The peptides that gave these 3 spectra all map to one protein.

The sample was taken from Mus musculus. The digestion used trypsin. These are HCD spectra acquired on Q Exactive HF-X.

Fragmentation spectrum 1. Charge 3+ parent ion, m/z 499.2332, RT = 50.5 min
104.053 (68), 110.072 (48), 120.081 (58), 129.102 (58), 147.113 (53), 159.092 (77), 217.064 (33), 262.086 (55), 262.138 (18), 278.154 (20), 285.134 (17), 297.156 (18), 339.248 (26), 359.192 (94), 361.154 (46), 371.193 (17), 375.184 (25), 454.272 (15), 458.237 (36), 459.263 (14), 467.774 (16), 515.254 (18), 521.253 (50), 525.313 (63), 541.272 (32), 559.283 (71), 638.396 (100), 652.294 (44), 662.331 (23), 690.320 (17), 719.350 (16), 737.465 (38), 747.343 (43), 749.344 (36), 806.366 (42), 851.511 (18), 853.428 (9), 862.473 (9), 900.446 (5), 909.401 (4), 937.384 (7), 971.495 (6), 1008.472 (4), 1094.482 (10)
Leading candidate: TRAETMGPMGWMK - 99%
Annotation:
immonium W	159.092
b5	559.283
immonium M	104.053
y1-H2O	129.102
y1	147.113
y4	521.253
y5	652.294
b7	747.343
y7	806.366
b4	458.237
y6	749.344
b5-H2O	541.272
a6	662.331
y2	278.154
b6	690.320
a7	719.350

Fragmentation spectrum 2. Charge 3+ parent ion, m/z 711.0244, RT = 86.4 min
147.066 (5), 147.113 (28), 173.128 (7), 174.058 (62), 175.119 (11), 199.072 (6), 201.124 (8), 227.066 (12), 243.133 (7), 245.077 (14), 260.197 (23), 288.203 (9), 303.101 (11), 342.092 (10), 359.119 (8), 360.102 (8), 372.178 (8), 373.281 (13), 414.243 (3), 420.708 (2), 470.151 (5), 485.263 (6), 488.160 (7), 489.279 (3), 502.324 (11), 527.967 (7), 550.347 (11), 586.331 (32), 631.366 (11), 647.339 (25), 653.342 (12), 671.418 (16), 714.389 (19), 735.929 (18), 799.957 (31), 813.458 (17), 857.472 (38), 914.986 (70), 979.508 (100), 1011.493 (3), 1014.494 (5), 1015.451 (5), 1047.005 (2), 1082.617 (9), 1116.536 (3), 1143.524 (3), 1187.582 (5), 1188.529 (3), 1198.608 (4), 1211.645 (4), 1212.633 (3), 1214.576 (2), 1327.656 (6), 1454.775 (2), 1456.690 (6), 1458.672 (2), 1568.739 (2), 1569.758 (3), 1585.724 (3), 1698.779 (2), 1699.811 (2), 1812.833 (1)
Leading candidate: (+42.01)-MEDDQELERKAIEELLK - 99%
Annotation:
y16^2	979.508
y15^2	914.986
b1	174.058
y14^2	857.472
y13^2	799.957
y1	147.113
y2	260.197
y12^2	735.929
int. ED	245.077
y3	373.281
int. ED-H2O	227.066
y16^3	653.342
y5	631.366
y4	502.324
y9^2	550.347
b2	303.101
int. EDD-H2O	342.092
int. ELE	372.178
int. EDD	360.102
int. DDQ	359.119
int. EDDQ	488.160
int. EL	243.133
int. IEEL	485.263
int. ERK	414.243

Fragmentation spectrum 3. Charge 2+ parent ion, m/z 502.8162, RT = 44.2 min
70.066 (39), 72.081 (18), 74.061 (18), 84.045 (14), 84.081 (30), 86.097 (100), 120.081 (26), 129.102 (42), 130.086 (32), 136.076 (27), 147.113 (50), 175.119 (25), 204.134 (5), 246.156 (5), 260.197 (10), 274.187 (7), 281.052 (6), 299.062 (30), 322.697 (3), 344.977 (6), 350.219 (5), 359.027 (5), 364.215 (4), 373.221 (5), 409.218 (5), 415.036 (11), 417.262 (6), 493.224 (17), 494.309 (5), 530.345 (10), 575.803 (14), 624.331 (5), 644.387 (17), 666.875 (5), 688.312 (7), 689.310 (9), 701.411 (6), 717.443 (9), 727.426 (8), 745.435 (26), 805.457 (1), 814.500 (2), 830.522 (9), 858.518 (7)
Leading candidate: RFLINTIK - 98%
Annotation:
immonium L/I	86.097
y1	147.113
y1-H2O	129.102
y1-NH3	130.086
immonium K-NH3	84.081
b6	745.435
immonium F	120.081
immonium T	74.061
b5	644.387
y2	260.197
b4	530.345
a6	717.443
a7	830.522
b6-H2O	727.426
b7	858.518
b3	417.262
b6^2	373.221
b6-H2O^2	364.215
b5^2	322.697

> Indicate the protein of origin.
Polymerase (RNA) I polypeptide D (Polr1d, Q9D1M1).

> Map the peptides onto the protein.
MEDDQELERKAIEELLK (1-17), TRAETMGPMGWMK (24-36), RFLINTIK (45-52).

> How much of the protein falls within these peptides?
The covered part amounts to 38 of 126 residues (30%).